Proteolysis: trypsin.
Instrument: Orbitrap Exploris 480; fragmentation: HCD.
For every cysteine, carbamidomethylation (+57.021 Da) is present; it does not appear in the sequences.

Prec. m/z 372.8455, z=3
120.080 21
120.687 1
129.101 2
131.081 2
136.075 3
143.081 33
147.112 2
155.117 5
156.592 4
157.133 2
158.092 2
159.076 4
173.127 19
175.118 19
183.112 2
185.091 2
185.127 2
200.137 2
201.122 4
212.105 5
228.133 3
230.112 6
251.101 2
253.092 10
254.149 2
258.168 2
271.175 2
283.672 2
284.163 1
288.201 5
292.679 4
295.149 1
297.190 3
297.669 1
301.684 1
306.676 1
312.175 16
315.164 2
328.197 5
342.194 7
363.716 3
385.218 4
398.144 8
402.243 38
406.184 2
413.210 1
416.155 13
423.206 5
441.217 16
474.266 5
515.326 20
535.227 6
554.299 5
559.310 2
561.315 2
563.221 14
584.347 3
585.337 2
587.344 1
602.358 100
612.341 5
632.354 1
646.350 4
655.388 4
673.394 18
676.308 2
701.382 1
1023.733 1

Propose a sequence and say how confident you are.
HDYFIEHR, confident

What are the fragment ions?
mz,ion
175.12,y1+ +R
312.18,y2+ +H
156.59,y2++
441.22,y3+ +E
554.30,y4+ +I
253.09,b2+ +HD
416.16,b3+ +Y
563.22,b4+ +F
676.31,b5+ +I
158.09,y1-NH3+
295.15,y2-NH3+
423.21,y3-H2O+
212.11,y3-H2O++
398.14,b3-H2O+
535.23,a4+
120.08,imm F
136.08,imm Y

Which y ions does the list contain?
y1, y2, y3 and y4.

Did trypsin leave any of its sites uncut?
No.